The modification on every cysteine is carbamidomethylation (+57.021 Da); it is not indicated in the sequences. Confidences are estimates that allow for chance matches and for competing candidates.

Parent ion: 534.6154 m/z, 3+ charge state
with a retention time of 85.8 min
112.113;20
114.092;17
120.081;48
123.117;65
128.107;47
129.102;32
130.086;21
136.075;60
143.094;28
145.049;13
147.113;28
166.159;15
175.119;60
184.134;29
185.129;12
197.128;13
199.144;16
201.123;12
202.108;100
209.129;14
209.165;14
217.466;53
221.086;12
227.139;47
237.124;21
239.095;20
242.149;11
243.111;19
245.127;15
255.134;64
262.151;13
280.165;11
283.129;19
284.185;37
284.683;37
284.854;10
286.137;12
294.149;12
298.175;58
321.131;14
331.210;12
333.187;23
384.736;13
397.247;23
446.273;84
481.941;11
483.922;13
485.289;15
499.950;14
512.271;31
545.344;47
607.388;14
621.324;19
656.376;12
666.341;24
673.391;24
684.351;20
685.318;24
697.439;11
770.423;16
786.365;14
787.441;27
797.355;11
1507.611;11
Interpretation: [+42.0106]-LAAVDATMNQVLASR
Conf.: 80%
Marked peaks: 128.107 a1; 175.119 y1; 199.144 a2; 209.129 b2-H2O; 227.139 b2; 242.149 internal AAV; 245.127 y2-NH3; 262.151 y2; 280.165 b3-H2O; 298.175 b3; 333.187 y3; 397.247 b4; 446.273 y4; 512.271 b5; 545.344 y5; 656.376 y6-NH3; 666.341 b7-H2O; 673.391 y6; 684.351 b7; 770.423 y7-NH3; 787.441 y7

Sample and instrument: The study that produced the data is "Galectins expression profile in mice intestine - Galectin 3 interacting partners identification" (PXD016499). Species sampled: Mus musculus. Recorded for this sample: strain: C57BL/6; material: jejunum enterocytes. Peptides were generated by digestion with trypsin. Fragmentation | HCD.